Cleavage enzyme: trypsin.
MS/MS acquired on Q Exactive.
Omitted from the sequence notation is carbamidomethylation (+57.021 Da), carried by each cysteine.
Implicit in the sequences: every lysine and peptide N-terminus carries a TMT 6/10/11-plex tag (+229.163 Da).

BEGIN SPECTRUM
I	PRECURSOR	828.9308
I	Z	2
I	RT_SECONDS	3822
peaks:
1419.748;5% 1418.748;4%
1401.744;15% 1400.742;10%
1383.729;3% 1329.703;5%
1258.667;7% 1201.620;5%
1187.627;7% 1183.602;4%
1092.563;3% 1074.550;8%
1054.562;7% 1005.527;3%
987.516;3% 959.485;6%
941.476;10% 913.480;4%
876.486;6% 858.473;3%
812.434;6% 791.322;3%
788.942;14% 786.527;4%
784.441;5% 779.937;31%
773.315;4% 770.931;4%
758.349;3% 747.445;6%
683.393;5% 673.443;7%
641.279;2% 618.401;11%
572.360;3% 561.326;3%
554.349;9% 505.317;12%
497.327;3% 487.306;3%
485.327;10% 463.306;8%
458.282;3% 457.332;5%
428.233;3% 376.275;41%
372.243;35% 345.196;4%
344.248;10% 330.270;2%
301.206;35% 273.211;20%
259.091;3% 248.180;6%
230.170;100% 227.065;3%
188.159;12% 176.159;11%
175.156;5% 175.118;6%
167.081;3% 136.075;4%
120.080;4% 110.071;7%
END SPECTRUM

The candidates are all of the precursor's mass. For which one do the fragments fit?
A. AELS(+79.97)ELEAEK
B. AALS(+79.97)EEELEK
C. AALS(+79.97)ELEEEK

AALS(+79.97)EEELEK, candidate B. b and y ions matched to peaks: 3 for A, 9 for B and 7 for C.

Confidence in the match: 99%
Peak identities:
230.170	tag ion
259.091	int. EE
273.211	a1
301.206	b1
344.248	a2
372.243	b2
376.275	y1
457.332	a3
485.327	b3
487.306	y2-H2O
505.317	y2
554.349	b4-H3PO4
618.401	y3
683.393	b5-H3PO4
747.445	y4
779.937	p-H3PO4^2
812.434	b6-H3PO4
858.473	y5-H2O
876.486	y5
941.476	b7-H3PO4
987.516	y6-H2O
1005.527	y6
1054.562	b8-H3PO4
1074.550	y7-H3PO4
1183.602	b9-H3PO4
1187.627	y8-H3PO4
1258.667	y9-H3PO4